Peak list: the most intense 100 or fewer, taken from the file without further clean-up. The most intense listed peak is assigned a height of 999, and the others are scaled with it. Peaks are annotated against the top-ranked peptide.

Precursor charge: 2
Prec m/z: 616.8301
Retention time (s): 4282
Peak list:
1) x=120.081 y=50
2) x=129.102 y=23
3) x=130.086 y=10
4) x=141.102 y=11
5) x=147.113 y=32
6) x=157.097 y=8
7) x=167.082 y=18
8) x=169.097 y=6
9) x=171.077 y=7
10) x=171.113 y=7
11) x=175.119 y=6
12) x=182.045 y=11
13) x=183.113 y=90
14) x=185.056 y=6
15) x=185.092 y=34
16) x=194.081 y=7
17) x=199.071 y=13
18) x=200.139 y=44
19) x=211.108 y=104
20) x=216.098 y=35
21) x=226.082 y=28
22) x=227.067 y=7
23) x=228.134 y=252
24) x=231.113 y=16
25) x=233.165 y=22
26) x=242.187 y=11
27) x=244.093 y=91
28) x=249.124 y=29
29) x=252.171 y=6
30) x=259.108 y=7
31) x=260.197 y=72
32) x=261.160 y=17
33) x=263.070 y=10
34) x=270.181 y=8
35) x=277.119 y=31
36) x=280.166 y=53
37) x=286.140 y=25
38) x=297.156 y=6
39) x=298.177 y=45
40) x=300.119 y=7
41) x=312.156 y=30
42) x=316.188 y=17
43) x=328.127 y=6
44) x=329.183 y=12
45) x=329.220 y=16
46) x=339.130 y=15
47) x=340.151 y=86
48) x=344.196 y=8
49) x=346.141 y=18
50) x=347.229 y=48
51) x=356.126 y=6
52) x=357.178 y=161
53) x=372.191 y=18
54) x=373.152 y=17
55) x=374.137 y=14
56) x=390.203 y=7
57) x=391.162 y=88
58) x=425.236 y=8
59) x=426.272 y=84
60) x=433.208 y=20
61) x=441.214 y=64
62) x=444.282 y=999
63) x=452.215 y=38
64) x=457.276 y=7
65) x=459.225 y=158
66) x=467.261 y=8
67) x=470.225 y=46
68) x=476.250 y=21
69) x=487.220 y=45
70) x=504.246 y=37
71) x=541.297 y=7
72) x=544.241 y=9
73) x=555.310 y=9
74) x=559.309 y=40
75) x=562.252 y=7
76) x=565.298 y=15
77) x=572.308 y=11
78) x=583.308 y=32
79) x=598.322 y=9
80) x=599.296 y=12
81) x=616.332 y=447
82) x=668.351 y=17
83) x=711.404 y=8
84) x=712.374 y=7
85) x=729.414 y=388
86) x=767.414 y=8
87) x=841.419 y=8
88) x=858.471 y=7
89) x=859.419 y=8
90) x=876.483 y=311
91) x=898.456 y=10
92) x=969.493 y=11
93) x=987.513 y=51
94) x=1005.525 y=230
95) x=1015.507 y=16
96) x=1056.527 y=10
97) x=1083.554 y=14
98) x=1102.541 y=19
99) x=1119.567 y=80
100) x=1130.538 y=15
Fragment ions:
120.081	F immonium
129.102	y1-H2O
130.086	y1-NH3
147.113	y1
157.097	int PS-CO
167.082	int PS-H2O
171.113	int IG
185.092	int PS
200.139	a2
211.108	b2-NH3
216.098	int NE-CO
226.082	int NE-H2O
228.134	b2
233.165	int FI-CO
242.187	y2-H2O
244.093	int NE
249.124	int EF-CO
259.108	int EF-H2O
260.197	y2
261.160	int FI
277.119	int EF
280.166	int PSL-H2O
286.140	int IGD
298.177	int PSL
300.119	int DPS
329.183	a3
329.220	y3-H2O
340.151	b3-NH3
347.229	y3
357.178	b3
372.191	int EFI-H2O
373.152	int NEF-H2O
390.203	int EFI
391.162	int NEF
426.272	y4-H2O
433.208	int FIGD
444.282	y4
476.250	a4
487.220	b4-NH3
504.246	b4
541.297	y5-H2O
559.309	y5
598.322	y6-H2O
711.404	y7-H2O
729.414	y7
858.471	y8-H2O
876.483	y8
987.513	y9-H2O
1005.525	y9
1102.541	y10-NH3
1119.567	y10
What it could be:
- LNEFIGDPSLK | 99%
Monoisotopic mass: 1231.6449 Da; Share of listed intensity explained: 75%; Bond coverage: 9 of 10; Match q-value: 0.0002; Protein match: Oligomycin sensitivity conferral protein (g.11618, A0A1B6EK86); Precursor neutral mass: 1231.646 Da

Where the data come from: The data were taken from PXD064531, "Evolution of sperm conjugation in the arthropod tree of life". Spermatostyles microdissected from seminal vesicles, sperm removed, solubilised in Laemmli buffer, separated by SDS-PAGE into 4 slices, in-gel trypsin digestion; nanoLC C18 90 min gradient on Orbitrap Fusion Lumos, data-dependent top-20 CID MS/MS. Sample conditions: organism: Cuerna striata; material: spermatostyles (pooled from several males); extract: SDS-PAGE gel slice, in-gel tryptic digest; fraction: gel slice 4. Proteins were subjected to digestion with trypsin. Spectrometer: Orbitrap Fusion Lumos.